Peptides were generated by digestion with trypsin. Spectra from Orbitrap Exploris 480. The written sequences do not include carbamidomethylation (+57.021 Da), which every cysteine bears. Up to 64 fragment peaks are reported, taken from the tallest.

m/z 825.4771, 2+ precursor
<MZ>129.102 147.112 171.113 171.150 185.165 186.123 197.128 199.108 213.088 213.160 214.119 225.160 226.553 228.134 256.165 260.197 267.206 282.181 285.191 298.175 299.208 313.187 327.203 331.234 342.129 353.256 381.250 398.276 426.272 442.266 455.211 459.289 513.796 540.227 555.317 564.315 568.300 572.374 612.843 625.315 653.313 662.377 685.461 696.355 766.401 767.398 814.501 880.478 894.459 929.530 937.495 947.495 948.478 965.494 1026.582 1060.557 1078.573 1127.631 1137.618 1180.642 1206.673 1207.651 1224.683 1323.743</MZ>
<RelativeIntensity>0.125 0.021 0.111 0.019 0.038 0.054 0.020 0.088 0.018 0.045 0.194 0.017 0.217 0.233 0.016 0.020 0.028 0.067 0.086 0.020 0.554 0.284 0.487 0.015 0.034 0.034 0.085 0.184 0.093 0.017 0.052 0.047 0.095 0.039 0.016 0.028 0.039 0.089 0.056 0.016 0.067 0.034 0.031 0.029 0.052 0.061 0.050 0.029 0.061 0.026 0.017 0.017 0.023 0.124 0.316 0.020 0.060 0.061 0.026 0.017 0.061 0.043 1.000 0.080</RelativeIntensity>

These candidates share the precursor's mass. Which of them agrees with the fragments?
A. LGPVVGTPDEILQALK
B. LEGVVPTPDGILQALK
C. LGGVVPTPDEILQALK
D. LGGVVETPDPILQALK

Answer: C, LGGVVPTPDEILQALK.

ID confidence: confident, 99%
Marked peaks: 129.102 = y1-H2O; 147.112 = y1; 171.113 = b2; 197.128 = internal VP; 199.108 = internal PT; 213.088 = internal PD; 214.119 = internal GGV; 228.134 = b3; 256.165 = internal GVV; 260.197 = y2; 298.175 = internal VPT; 299.208 = a4; 313.187 = internal LQA; 327.203 = b4; 331.234 = y3; 342.129 = internal PDE; 398.276 = a5; 426.272 = b5; 442.266 = y4-NH3; 455.211 = internal PDEI; 459.289 = y4; 513.796 = y9++; 540.227 = internal PTPDE; 555.317 = y10-H2O++; 564.315 = y10++; 568.300 = internal PDEIL; 572.374 = y5; 612.843 = y11++; 653.313 = internal PTPDEI; 662.377 = y12++; 685.461 = y6; 696.355 = internal PDEILQ; 814.501 = y7; 929.530 = y8; 937.495 = a10; 965.494 = b10; 1026.582 = y9; 1060.557 = b11-H2O; 1078.573 = b11; 1127.631 = y10; 1206.673 = y11-H2O; 1207.651 = y11-NH3; 1224.683 = y11; 1323.743 = y12